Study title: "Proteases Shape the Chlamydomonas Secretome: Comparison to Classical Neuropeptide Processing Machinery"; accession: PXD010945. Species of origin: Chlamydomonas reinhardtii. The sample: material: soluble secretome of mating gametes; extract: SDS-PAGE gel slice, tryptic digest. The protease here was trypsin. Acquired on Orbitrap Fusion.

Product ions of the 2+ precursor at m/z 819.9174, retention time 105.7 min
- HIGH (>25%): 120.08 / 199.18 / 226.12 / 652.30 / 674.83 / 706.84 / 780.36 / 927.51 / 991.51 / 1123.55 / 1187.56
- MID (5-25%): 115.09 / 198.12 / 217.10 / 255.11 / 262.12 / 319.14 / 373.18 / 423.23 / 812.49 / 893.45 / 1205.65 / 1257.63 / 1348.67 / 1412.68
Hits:
  IIPQFM[+15.9949]IQGGDFTR (highly likely, 90%)
Modified residues: oxidation on M6
Theoretical neutral mass: 1637.8236 Da
Precursor mass error: -2.0 ppm
From protein: Peptidyl-prolyl cis-trans isomerase (CHLRE_06g284900v5, A8J282)
Position in protein: 112-125
Protein's organism: Chlamydomonas reinhardtii
Measured neutral mass: 1637.820 Da
Stretches of unproven order: P3-Q4, F5-M6, G9-D11, F12-R14
Fragment matches:
- 120.08: immonium F
- 706.84: y12^2
- 226.12: PQ internal
- 1123.55: y10-CH4SO
- 1187.56: y10
- 652.30: y6
- 780.36: y7
- 674.83: y12-CH4SO^2
- 199.18: a2
- 1348.67: y12-CH4SO
- 373.18: PQF internal
- 1412.68: y12
- 893.45: y8
- 198.12: PQ-CO internal
- 423.23: y3